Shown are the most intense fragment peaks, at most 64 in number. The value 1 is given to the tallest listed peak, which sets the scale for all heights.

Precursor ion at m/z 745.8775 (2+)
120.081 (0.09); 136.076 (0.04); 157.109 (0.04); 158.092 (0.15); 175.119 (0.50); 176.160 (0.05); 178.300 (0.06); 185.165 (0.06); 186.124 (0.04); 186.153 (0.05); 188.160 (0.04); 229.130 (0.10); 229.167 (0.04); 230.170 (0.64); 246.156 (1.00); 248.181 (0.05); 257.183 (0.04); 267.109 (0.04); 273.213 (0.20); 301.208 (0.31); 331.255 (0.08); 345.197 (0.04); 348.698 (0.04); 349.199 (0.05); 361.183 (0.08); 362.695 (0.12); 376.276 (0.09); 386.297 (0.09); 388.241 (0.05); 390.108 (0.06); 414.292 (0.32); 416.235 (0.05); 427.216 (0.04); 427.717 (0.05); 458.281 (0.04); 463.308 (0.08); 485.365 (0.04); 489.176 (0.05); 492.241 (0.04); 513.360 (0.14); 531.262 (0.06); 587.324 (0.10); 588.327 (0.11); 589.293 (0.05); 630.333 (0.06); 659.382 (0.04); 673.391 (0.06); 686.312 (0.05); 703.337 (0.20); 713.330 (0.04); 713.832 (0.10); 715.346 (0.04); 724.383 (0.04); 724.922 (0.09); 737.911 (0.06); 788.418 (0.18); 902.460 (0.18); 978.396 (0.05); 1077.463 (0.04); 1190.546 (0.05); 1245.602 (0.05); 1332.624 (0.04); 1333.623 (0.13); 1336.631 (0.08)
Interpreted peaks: y1 +R (175.119), y2 +A (246.156), y3 +D (361.183), y5 +VE (589.293), y6 +N (703.337), y8 +C[Carbamidomethyl]D (978.396), y9 +V (1077.463), y10 +L (1190.546), b1 +[TMT6plex]-A (301.208), b2 +L (414.292), b3 +V (513.360), b4 +C[Carbamidomethyl] (673.391), b5 +D (788.418), b6 +N (902.460), b9 +VED (1245.602), y1-H2O (157.109), y1-NH3 (158.092), y2-NH3 (229.130), y6-NH3 (686.312), a1 (273.213), a2 (386.297), a3 (485.365), int(C[Carbamidomethyl]DN) (390.108), int(VC[Carbamidomethyl]DN) (489.176), intact tag (230.170)
Best candidate: [TMT6plex]-ALVC[Carbamidomethyl]DNVEDAR (99%)
Chemical formula: C58[13C]4H104N17[15N]O22S | Calculated mass: 1489.7398 Da | Error: +0.4 ppm | Intensity explained: 66% | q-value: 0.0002 | Specificity: one end was not made by the enzyme | Residues the ladder does not order: V7-E8

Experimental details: The biological material was derived from Mus musculus. Conditions of this sample: material: spinal cord, Triton X-100 insoluble fraction; extract: 0.5% Triton X-100 insoluble fraction. Cleavage enzyme: trypsin. Recorded on Orbitrap Fusion Lumos.